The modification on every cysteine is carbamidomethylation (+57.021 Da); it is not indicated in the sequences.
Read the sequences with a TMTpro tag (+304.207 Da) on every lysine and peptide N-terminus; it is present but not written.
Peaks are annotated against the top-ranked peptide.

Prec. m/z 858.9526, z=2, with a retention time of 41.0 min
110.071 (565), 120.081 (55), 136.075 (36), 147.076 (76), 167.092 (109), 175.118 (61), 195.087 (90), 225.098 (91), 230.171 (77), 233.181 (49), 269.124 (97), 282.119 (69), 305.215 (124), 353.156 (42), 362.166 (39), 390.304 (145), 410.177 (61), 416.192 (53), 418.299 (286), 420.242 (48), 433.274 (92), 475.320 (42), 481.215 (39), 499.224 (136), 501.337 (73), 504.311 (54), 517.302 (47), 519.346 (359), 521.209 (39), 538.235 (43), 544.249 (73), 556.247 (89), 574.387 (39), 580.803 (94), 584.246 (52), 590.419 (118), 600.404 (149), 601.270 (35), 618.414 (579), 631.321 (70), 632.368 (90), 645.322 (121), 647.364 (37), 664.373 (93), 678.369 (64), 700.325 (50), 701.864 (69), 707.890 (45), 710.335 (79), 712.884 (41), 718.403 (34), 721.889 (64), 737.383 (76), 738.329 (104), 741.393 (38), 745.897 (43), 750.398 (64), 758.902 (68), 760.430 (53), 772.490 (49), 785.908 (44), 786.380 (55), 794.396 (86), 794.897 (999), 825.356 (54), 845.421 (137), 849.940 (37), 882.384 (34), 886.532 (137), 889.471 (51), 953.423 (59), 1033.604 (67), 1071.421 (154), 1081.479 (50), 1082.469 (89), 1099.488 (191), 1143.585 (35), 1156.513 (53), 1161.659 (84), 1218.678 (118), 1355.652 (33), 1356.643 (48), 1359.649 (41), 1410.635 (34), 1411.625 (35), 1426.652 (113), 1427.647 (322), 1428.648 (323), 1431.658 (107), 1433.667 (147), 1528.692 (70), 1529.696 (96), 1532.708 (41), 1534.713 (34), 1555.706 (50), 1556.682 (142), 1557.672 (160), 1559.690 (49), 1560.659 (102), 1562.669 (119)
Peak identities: 147.076 (y1 +Q), 362.166 (y4 +SGA), 499.224 (y5 +H), 556.247 (y6 +G), 416.192 (y8(2+) +FQ), 1099.488 (y11 +PGN), 418.299 (b1 +I), 519.346 (b2 +T), 618.414 (b3 +V), 772.490 (b5 +PG), 886.532 (b6 +N), 1033.604 (b7 +F), 1161.659 (b8 +Q), 1218.678 (b9 +G), 678.369 (b10(2+) +H), 721.889 (b11(2+) +S), 750.398 (b12(2+) +G), 785.908 (b13(2+) +A), 481.215 (y5-18), 538.235 (y6-18), 1081.479 (y11-18), 1082.469 (y11-17), 501.337 (b2-18), 600.404 (b3-18), 712.884 (b11-18(2+)), 741.393 (b12-18(2+)), 390.304 (a1), 590.419 (a3), 849.940 (parent-18(2+)), 269.124 (PGN internal), 282.119 (GHS internal), 353.156 (HSGA internal), 410.177 (QGHS internal), 544.249 (PGNFQ internal), 601.270 (PGNFQG internal), 110.071 (H immonium), 120.081 (F immonium), 305.215 (intact tag)
Candidate sequences:
1) ITVPGNFQGHSGAQ [very strong, 99%]
Formula: C69[13C]7H118N20[15N]2O23
Calculated mass: 1715.8916 Da
Explained intensity: 43%
Cleavages seen: 12 of 13
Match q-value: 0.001
Species: Homo sapiens
Neutral mass: 1715.891 Da
Specificity: one end was not made by the enzyme
Residues whose order the peaks leave open: P4-G5

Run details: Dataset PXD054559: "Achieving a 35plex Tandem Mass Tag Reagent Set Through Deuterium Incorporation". Species of origin: Homo sapiens. The sample: material: cells. The protease used was trypsin. The peptide ions were fragmented by HCD.